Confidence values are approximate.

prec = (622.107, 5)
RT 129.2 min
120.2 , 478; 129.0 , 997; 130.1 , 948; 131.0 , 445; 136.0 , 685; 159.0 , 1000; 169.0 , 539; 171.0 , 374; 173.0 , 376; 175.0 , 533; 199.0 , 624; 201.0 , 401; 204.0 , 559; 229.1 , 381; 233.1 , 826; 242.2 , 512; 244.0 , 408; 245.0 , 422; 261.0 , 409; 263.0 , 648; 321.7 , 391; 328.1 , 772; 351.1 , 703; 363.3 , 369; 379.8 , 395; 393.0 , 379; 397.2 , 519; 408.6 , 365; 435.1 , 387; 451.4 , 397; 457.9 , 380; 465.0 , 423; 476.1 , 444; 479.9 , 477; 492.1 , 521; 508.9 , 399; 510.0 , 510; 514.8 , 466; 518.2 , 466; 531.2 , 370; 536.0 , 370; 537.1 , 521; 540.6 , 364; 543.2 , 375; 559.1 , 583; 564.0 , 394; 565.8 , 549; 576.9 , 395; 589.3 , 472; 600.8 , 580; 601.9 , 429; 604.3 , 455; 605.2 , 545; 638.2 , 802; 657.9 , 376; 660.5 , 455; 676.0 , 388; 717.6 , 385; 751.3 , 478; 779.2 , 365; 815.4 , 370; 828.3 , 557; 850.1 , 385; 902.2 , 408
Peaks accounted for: y2 +GK 204.0, y3 +F 351.1, y6 +SAE 638.2, y7 +L 751.3, y14²⁺ 779.2, b2 +LF 261.0, a2 233.1, imm. F 120.2, imm. W 159.0
Putative peptide: LFQDM[Oxidation]LHSIDWM[Oxidation]DEIKAHLLSAEFGK 90%
Modified residues: oxidation on M5 and oxidation on M12 | Cleavages seen: 6 of 25 | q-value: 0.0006 | Protein match: Spectrin beta chain, erythrocytic (SPTB, P11277) | Residues: 533-558 | Taxon: Homo sapiens | Measured neutral mass: 3105.499 Da

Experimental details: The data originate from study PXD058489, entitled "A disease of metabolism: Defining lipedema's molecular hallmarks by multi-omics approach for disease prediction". Taxonomy: Homo sapiens. Sample conditions: run type: fraction series; material: subcutaneous adipose tissue; fraction: gel slice 1. The peptides result from digestion with trypsin. Instrument: Orbitrap Fusion Lumos. Fragment m/z values are accurate only to about 0.5.